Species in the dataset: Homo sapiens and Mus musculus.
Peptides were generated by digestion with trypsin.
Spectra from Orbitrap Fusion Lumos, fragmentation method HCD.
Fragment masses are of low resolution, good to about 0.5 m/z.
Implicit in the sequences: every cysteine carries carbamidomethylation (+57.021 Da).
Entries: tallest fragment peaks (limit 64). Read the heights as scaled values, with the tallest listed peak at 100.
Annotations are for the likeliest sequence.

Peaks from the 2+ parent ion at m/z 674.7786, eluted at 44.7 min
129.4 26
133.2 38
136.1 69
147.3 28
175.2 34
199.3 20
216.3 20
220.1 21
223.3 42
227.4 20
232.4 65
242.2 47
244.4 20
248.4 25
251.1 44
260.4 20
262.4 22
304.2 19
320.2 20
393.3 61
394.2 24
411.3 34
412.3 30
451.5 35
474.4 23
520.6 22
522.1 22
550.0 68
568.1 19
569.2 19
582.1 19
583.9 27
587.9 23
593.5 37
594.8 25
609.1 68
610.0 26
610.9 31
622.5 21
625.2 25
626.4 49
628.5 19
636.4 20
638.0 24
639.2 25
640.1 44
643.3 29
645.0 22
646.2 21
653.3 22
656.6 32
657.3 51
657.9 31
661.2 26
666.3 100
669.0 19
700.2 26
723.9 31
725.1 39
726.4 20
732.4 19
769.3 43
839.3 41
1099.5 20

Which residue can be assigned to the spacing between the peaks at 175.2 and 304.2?
Taking the difference yields 129.0, in agreement with glutamate (E), residue mass 129.0.

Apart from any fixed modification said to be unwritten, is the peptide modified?
No, nothing to report.

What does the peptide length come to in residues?
11 residues.

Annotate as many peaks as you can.
- y_1, 175.2
- b_2, 251.1
- y_2, 304.2
- b_3, 411.3
- y_4, 522.1
- y_9(2+), 550.0
- y_10(2+), 593.5
- y_5, 609.1
- y_5 M+1, 610.0
- b_5, 625.2
- y_7, 839.3

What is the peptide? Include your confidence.
YSCVDDSAFER (high)

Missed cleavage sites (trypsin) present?
None present.

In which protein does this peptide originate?
mRNA (2'-O-methyladenosine-N(6)-)-methyltransferase (Pcif1, P59114, Mus musculus), residues 452 to 462.

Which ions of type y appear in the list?
y1, y2, y4, y5, y7, y9 and y10.